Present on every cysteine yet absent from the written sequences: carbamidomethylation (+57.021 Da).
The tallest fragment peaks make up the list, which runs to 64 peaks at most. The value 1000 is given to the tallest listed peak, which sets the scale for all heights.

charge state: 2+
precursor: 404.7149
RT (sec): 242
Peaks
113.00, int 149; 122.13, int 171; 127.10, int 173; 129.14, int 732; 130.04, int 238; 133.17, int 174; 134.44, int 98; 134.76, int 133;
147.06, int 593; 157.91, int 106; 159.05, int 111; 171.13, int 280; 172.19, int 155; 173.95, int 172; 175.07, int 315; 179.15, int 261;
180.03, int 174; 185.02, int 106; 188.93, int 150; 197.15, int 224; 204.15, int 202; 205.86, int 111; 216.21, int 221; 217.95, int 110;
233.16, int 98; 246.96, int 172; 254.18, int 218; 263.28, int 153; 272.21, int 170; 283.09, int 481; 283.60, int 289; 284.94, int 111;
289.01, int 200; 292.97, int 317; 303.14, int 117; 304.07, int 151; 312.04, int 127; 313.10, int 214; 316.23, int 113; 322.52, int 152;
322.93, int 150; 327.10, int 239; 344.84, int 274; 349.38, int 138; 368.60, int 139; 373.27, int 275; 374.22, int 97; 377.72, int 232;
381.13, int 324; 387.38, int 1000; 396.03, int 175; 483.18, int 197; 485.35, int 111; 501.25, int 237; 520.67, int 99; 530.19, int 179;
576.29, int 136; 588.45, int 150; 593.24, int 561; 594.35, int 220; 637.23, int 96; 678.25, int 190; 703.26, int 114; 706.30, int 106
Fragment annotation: 129.14 (y1-H2O), 147.06 (y1), 216.21 (b2), 313.10 (b3), 381.13 (y3), 593.24 (y5), 594.35 (y5 isotope)
Top candidate: SKPDYAK (very likely)
Monoisotopic mass: 807.4127 Da
Error: +3.2 ppm
Explained intensity: 21%
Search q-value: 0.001
Species: Nitrosopumilus maritimus
Stretches of unproven order: S1-K2, Y5-A6

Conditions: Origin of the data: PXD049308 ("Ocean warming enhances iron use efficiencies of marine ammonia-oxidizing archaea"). The sample was prepared from Nitrosopumilus maritimus SCM1. Sample details: strain: SCM1; material: whole cells; medium: trace metal clean medium with 1 mM ammonia. The protease used was trypsin. Which instrument? Orbitrap Fusion. Low-resolution MS/MS; allow 0.5 m/z on fragment masses.